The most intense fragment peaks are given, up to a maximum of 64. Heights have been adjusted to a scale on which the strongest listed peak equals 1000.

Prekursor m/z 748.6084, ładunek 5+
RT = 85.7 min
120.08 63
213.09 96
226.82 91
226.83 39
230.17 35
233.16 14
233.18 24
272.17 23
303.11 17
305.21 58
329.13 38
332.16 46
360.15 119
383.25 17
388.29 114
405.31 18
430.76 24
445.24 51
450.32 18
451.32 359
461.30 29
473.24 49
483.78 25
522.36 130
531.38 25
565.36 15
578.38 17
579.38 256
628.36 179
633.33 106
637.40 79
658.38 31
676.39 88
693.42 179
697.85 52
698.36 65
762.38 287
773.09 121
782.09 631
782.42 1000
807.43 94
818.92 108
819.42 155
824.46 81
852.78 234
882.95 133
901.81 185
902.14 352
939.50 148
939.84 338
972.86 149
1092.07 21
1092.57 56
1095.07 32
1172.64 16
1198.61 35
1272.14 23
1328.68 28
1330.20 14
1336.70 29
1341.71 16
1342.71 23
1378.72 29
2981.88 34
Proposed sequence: (+304.21)-NMFIRPSDEELAGFK(+304.21)PDFIVMNGAK(+304.21) (confidence 99%)
Modifications: a TMTpro tag on the N-terminus, a TMTpro tag on K15 and a TMTpro tag on K25
Elemental formula: C151[13C]21H271N35[15N]6O46S2
Monoisotopic mass: 3738.0095 Da
Matched intensity: 80%
Order taken from the database: N1-R5, P6-D8, A12-G13, F14-K15, P16-D17
Peaks accounted for:
451.32 → y1
522.36 → y2
579.38 → y3
693.42 → y4
824.46 → y5
483.78 → b5^2+
633.33 → b8^2+
697.85 → b9^2+
762.38 → b10^2+
818.92 → b11^2+
882.95 → b13^2+
1172.64 → b15^2+
782.09 → b15^3+
852.78 → b17^3+
901.81 → b18^3+
939.50 → b19^3+
676.39 → y4-NH3
807.43 → y5-NH3
1378.72 → y10-NH3
1330.20 → y19-NH3^2+
213.09 → internal-PD
303.11 → internal-MNG
360.15 → internal-PDF
473.24 → internal-PDFI
637.40 → internal-GFK(+304.21)
120.08 → imm. F
305.21 → whole tag
698.36 → b9^2+ isotope
782.42 → b15^3+ isotope
819.42 → b11^2+ isotope
902.14 → b18^3+ isotope
939.84 → b19^3+ isotope

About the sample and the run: Digestion enzyme: trypsin. MS/MS acquired on Orbitrap Fusion Lumos.